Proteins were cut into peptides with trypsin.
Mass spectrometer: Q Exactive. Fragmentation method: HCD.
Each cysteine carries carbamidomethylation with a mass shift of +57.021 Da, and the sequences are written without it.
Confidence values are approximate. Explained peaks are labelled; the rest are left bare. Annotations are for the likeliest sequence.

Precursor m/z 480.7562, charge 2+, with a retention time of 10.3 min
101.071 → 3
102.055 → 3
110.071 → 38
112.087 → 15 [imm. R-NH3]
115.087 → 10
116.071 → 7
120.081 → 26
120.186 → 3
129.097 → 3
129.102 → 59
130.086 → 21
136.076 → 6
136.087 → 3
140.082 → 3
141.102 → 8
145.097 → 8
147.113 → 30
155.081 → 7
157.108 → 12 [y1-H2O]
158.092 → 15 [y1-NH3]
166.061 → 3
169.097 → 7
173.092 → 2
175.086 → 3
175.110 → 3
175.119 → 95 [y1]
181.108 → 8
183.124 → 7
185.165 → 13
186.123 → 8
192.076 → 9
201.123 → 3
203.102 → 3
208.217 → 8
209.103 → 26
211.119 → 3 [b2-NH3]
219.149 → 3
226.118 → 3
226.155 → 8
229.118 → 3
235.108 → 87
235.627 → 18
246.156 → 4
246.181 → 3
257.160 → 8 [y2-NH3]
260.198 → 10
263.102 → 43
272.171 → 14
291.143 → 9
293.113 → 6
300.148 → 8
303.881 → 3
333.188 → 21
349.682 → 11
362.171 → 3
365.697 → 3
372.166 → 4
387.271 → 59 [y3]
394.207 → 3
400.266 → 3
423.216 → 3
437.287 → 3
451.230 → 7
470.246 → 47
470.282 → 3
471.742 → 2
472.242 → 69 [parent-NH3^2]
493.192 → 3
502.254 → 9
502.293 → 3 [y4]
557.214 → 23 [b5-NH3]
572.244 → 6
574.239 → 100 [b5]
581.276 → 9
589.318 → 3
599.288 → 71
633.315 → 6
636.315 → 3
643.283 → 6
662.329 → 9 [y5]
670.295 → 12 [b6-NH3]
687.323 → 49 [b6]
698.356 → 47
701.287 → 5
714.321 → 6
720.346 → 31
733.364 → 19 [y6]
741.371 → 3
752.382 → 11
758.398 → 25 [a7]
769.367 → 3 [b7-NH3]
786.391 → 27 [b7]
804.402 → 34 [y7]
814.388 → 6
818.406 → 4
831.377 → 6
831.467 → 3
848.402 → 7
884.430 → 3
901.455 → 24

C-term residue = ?
Arginine, written R.

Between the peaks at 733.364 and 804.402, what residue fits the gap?
Gap 71.038: alanine (A), residue mass 71.037.

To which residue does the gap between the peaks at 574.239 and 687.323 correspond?
Observed 113.084, residue mass 113.084, matched to leucine or isoleucine (L/I).

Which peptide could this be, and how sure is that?
RAACDLVR
Est. probability: 0.99

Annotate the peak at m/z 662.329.
The peak at m/z 662.329 comes from y5, that is, the last 5 residues (CDLVR), charge 1+.